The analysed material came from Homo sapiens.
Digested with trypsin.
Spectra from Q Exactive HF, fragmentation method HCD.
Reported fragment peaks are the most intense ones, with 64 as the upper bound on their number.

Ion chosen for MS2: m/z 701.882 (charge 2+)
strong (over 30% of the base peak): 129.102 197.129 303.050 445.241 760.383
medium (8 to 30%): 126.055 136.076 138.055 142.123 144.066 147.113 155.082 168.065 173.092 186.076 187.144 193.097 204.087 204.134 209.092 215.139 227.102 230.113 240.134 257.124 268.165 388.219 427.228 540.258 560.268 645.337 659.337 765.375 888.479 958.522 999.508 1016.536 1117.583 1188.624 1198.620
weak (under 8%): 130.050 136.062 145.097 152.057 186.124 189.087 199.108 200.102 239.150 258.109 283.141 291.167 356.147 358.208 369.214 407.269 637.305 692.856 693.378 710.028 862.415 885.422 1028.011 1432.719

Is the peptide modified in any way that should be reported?
The answer is no.

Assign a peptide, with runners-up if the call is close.
ITATQKTVDGPSGK, 99%

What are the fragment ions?
y1 = 147.11, y2 = 204.13, y3 = 291.17, y4 = 388.22, y5 = 445.24, y6 = 560.27, y7 = 659.34, y8 = 760.38, y9 = 888.48, y10 = 1016.54, y11 = 1117.58, y12 = 1188.62, y13^2 = 645.34, b2 = 215.14, b9 = 958.52, y1-H2O = 129.10, y2-H2O = 186.12, y5-H2O = 427.23, y10-NH3 = 999.51, b2-H2O = 197.13, b3-H2O = 268.17, b4-H2O = 369.21, a2 = 187.14, int(TA-CO) = 145.10, int(GP) = 155.08, int(TA) = 173.09, int(TQ) = 230.11, int(TQK) = 358.21

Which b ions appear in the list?
b2 and b9.

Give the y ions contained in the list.
y1, y2, y3, y4, y5, y6, y7, y8, y9, y10, y11, y12 and y13.